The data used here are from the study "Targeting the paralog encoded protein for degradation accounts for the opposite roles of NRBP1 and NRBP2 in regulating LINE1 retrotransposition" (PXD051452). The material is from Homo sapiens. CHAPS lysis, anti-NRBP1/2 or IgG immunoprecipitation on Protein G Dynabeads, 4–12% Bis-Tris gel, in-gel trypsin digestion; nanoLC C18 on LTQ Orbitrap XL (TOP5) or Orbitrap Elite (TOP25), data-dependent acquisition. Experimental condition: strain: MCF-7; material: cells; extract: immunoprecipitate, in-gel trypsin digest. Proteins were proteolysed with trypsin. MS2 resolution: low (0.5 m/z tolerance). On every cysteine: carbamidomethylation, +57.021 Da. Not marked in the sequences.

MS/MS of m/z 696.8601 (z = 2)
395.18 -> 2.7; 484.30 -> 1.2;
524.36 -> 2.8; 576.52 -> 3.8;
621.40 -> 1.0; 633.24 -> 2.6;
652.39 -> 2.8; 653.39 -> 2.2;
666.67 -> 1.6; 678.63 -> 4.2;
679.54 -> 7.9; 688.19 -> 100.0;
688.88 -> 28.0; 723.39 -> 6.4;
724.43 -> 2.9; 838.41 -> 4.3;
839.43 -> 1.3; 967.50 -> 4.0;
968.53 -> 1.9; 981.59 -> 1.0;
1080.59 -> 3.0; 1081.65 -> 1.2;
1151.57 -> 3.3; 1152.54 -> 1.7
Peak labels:
* 688.19 = precursor-H2O^2+
* 838.41 = y7
* 967.50 = y8
* 576.52 = y10^2+
* 1151.57 = y10
* 1080.59 = y9
* 524.36 = y4
* 395.18 = y3
* 968.53 = y8 13C
* 1152.54 = y10 13C
* 839.43 = y7 13C
* 1081.65 = y9 13C
Sequence: QLALEDAKEGYR - almost certain, 99%
Modified residues: none
Formula: C60H97N17O21
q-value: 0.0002
From protein: La-related protein 1 (LARP1, Q6PKG0)
Taxon: Homo sapiens